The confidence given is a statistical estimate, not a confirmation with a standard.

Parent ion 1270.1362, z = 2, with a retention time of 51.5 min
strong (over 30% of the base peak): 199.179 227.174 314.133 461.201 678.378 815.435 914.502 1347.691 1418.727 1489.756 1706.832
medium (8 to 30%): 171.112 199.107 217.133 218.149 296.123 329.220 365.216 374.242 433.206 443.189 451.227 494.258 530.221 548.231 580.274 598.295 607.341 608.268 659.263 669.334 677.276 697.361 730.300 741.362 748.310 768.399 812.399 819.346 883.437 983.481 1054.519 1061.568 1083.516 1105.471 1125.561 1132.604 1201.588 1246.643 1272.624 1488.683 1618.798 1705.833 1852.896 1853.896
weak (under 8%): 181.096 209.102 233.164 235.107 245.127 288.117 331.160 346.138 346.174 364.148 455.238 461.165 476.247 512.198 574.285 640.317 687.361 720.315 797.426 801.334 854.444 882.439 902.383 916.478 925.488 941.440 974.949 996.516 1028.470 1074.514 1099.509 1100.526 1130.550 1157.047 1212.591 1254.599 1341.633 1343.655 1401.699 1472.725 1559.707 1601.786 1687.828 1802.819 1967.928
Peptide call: ILFPTDFSEAATNAFVHALEFAK
Match probability: 99%
Other candidates: none close
PTMs: none; Calculated monoisotopic mass: 2538.2795 Da; Intensity explained: 70%; Bond coverage: 19 of 22; Protein: UspA domain protein (Fjoh_2708, A5FGE1); Position in protein: 4-26; Protein's organism: Flavobacterium johnsoniae; Observed mass: 2538.258 Da
Annotated peaks: 218.149 = y_2, 365.216 = y_3, 494.258 = y_4, 607.341 = y_5, 678.378 = y_6, 815.435 = y_7, 914.502 = y_8, 1061.568 = y_9, 1132.604 = y_10, 1246.643 = y_11, 1347.691 = y_12, 1418.727 = y_13, 1489.756 = y_14, 1618.798 = y_15, 1705.833 = y_16, 1852.896 = y_17, 1967.928 = y_18, 1083.516 = y_20++, 1157.047 = y_21++, 227.174 = b_2, 374.242 = b_3, 687.361 = b_6, 476.247 = y_4-H2O, 797.426 = y_7-H2O, 1401.699 = y_13-NH3, 1472.725 = y_14-NH3, 1601.786 = y_15-NH3, 1687.828 = y_16-H2O, 1074.514 = y_20-H2O++, 1706.832 = b_16-H2O, 199.179 = a_2, 171.112 = internal PT-CO, 181.096 = internal PT-H2O, 199.107 = internal PT, 209.102 = internal HA, 217.133 = internal FP-CO, 235.107 = internal FS, 245.127 = internal FP, 288.117 = internal SEA, 296.123 = internal PTD-H2O, 314.133 = internal PTD, 346.138 = internal TDF-H2O, 346.174 = internal FPT, 364.148 = internal TDF, 451.227 = internal HALE, 455.238 = internal AFVH, 461.201 = internal FPTD, 548.231 = internal PTDFS, 1853.896 = y_17 13C

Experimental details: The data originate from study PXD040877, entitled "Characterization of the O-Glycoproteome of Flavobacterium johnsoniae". Origin (species): Flavobacterium johnsoniae UW101. The digestion used trypsin. The mass spectrometer was Orbitrap Fusion Lumos.